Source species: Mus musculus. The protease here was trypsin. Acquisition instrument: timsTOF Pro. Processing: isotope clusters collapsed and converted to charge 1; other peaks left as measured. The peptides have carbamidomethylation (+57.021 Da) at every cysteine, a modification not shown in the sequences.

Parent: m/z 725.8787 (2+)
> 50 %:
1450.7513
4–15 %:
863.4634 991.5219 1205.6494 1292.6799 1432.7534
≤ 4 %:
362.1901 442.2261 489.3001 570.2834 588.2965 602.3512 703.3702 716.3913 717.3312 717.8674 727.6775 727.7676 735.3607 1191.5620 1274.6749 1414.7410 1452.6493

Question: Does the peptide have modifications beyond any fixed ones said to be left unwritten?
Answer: Yes, the peptide carries hydroxyisobutyrylation on K4.

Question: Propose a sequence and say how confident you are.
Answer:
1) SASK[hydroxyisobutyryl]QFNNEVLK (confidence 0.90)

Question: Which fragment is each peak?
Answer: 442.2261 b4-18 | 570.2834 b5-18 | 588.2965 b5 | 602.3512 y5 | 716.3913 y6 | 735.3607 b6 | 863.4634 y7 | 991.5219 y8 | 1191.5620 b10 | 1205.6494 y9 | 1274.6749 y10-18 | 1292.6799 y10 | 1450.7513 precursor

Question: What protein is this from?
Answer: Golgi-associated plant pathogenesis-related protein 1 (Glipr2, Q9CYL5), residues 4 to 15.